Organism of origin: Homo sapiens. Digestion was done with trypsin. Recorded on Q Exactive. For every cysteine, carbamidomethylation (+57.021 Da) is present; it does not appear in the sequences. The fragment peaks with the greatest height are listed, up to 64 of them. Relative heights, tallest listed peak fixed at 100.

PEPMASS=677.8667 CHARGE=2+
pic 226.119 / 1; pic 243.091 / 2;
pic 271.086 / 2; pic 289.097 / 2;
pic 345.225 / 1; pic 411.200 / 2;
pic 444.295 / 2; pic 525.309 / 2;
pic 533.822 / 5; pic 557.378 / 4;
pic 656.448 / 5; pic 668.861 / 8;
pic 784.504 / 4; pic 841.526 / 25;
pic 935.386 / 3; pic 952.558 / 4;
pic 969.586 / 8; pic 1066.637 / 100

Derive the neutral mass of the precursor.
Result 1353.719 Da; calc: (m/z − 1.00728) × 2.

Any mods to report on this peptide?
No modifications to list.

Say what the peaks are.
{"y3": 345.225, "y4": 444.295, "y5": 557.378, "y6": 656.448, "y7": 784.504, "y8": 841.526, "y9": 969.586, "y10": 1066.637, "y10^2+": 533.822, "b2": 289.097, "y9-17": 952.558, "y10-17^2+": 525.309, "b2-18": 271.086, "precursor-18^2+": 668.861, "internal-PQ": 226.119, "internal-PQGQ": 411.200}

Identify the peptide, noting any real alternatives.
QCPQGQVIVAVR
Conf.: 0.99

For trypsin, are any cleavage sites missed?
There are none.

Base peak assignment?
It is y10 at m/z 1066.637: the last 10 residues (PQGQVIVAVR), charge 1+.

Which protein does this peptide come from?
Dermatopontin (DPT, Q07507), residues 49 to 60.